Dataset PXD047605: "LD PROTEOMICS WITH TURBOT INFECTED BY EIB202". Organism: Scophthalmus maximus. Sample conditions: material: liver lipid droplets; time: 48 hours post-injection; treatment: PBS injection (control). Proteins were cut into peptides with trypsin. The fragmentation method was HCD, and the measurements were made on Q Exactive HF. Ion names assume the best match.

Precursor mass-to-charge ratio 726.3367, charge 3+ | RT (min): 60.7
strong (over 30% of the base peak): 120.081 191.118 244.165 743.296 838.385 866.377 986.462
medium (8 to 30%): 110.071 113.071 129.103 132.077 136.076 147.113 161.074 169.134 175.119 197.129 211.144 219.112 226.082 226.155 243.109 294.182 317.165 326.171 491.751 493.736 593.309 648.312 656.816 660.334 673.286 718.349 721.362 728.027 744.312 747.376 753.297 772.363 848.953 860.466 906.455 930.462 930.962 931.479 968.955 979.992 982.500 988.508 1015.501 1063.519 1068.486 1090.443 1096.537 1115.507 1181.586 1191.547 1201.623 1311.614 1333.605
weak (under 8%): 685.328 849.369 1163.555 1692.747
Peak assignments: -
Potential peptides: no confident match